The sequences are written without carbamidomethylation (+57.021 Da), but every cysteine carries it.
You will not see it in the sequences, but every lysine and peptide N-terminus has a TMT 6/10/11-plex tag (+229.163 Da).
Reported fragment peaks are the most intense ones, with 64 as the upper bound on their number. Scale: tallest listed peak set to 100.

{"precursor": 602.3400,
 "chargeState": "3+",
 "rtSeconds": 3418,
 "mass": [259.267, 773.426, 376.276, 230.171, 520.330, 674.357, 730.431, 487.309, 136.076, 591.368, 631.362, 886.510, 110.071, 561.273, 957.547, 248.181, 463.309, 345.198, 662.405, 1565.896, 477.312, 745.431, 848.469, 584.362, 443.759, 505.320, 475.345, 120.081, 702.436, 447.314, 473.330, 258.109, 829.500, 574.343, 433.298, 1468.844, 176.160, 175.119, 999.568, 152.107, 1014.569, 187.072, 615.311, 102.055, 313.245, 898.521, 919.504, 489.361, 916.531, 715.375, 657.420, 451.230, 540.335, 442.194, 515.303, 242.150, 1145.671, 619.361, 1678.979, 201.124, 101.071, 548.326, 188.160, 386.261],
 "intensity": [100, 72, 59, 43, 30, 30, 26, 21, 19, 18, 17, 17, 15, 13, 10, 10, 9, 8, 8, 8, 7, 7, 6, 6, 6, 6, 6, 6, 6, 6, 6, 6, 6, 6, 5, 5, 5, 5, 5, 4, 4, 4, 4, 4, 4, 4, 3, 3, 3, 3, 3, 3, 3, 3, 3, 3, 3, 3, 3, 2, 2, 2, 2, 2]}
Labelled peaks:
* 376.276 = y1
* 463.309 = y2
* 520.330 = y3
* 591.368 = y4
* 662.405 = y5
* 848.469 = y7
* 919.504 = y8
* 345.198 = b1
* 561.273 = b3
* 674.357 = b4
* 773.426 = b5
* 886.510 = b6
* 957.547 = b7
* 1014.569 = b8
* 574.343 = y4-NH3
* 745.431 = a5
* 187.072 = int(GE)
* 242.150 = int(IAG)
* 258.109 = int(AGE)
* 102.055 = immonium E
* 230.171 = cleaved tag
Peptide candidates:
  N[Deamidated]TDLVIAGEAAGSK - 0.99
Monoisotopic mass: 1803.9984 Da
Share of listed intensity explained: 50%
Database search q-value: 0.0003
Taxon: Bacillus subtilis
Observed mass: 1803.998 Da

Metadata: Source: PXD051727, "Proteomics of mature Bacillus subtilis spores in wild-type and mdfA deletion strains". The sample derives from Bacillus subtilis PY79. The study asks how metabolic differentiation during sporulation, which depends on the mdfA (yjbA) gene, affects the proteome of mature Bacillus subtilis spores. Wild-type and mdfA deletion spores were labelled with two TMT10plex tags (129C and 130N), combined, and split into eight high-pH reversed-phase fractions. The sample: strain: PY79; material: mature spores; extract: high pH reversed-phase peptide fraction; fraction: 2. The proteins had been digested by trypsin. Measurements were performed with Orbitrap Fusion as the instrument.